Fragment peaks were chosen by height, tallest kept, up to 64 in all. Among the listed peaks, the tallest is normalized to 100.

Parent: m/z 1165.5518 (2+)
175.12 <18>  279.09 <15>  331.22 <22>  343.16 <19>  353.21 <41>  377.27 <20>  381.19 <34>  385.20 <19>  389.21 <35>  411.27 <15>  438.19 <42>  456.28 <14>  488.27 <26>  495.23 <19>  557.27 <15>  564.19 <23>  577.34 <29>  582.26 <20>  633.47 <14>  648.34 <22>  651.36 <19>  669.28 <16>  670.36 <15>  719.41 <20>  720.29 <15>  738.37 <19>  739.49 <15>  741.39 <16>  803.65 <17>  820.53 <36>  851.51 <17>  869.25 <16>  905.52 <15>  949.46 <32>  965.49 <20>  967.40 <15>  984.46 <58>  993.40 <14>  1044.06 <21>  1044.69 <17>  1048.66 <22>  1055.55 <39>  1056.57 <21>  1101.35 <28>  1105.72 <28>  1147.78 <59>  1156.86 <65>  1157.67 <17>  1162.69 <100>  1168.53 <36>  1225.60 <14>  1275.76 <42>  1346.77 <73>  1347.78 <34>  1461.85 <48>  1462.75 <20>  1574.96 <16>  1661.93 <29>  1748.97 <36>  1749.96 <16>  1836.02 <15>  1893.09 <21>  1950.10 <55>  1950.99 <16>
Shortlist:
1. (ac)-SNHGGSSSLDALGGVETAAAETTR (very strong)
Molecular formula: C93H152N30O40
Theoretical neutral mass: 2329.0782 Da
Share of listed intensity explained: 77%
Bond coverage: 21 of 23
Protein's organism: Trypanosoma brucei
Stretches of unproven order: A20-E21
Labelled peaks: y1 at 175.12 | a3 at 353.21 | y3 at 377.27 | b3 at 381.19 | b4 at 438.19 | y4-H2O at 488.27 | b5 at 495.23 | b6-H2O at 564.19 | y5 at 577.34 | b6 at 582.26 | y6 at 648.34 | b7-H2O at 651.36 | b7 at 669.28 | y7 at 719.41 | b8-H2O at 738.37 | y8 at 820.53 | b9-H2O at 851.51 | y9 at 949.46 | b10-NH3 at 967.40 | b10 at 984.46 | y22++ at 1044.06 | y10 at 1048.66 | b11 at 1055.55 | b11 iso1 at 1056.57 | y23++ at 1101.35 | y11 at 1105.72 | precursor-H2O++ at 1156.86 | y12 at 1162.69 | b12 at 1168.53 | b13 at 1225.60 | y13 at 1275.76 | y14 at 1346.77 | y14 iso1 at 1347.78 | y15 at 1461.85 | y15 iso1 at 1462.75 | y16 at 1574.96 | y17 at 1661.93 | y18 at 1748.97 | y18 iso1 at 1749.96 | y19 at 1836.02 | y20 at 1893.09 | y21 at 1950.10 | y21 iso1 at 1950.99

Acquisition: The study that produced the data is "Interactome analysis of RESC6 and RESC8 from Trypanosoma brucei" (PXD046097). The sample material stems from Trypanosoma brucei. Experimental condition: strain: procyclic form 29-13; material: mitochondrial extract; extract: streptavidin pulldown of biotinylated proteins; genotype: RESC6-TurboID, RESC14 RNAi. Digestion: trypsin. Data were collected with HCD fragmentation on Orbitrap Fusion Lumos. Fragment masses are of low resolution, good to about 0.5 m/z.